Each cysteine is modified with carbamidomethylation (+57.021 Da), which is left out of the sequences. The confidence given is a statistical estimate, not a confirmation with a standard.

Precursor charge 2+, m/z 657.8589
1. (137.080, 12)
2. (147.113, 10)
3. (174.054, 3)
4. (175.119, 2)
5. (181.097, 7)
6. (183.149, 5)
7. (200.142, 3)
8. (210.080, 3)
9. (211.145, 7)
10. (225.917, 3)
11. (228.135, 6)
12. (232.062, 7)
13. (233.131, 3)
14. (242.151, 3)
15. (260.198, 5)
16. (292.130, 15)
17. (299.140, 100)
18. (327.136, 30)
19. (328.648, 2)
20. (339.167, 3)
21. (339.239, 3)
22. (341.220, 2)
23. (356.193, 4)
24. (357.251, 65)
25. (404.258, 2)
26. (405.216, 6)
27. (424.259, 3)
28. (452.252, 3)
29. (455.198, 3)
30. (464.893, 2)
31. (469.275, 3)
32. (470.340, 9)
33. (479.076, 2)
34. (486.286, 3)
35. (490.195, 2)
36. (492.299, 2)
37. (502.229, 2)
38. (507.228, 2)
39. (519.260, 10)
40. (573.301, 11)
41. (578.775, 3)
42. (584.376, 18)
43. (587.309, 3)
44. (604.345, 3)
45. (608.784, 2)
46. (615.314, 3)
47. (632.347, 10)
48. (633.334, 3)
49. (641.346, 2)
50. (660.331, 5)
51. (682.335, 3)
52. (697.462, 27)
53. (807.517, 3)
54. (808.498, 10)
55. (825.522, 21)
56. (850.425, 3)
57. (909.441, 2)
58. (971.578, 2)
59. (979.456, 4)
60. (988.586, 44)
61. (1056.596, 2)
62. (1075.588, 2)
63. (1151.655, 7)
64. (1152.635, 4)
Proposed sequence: YYYQINIPLK, near certain, 99%
Mods: none; Chemical formula: C65H95N13O16; Backbone bonds with an ion: 9 of 9; Neutral mass: 1313.703 Da; Order not fixed by the main ion series: none
Explained peaks:
ion	m/z
y1	147.113
y2	260.198
y3	357.251
y4	470.340
y5	584.376
y6	697.462
y7	825.522
y8	988.586
y9	1151.655
b2	327.136
b3	490.195
y3-H2O	339.239
y7-NH3	808.498
y8-NH3++	486.286
a2	299.140
internal-IP-CO	183.149
internal-IN-CO	200.142
internal-IP	211.145
internal-IN	228.135
internal-QI	242.151
internal-YQ	292.130
internal-INI	341.220
internal-QIN	356.193
internal-YQI	405.216
internal-YYQ	455.198
internal-QINI	469.275
internal-YQIN	519.260

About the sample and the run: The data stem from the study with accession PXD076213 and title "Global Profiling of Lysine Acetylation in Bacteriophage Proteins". The peptides result from digestion with trypsin. Spectra from Q Exactive HF, fragmentation method HCD.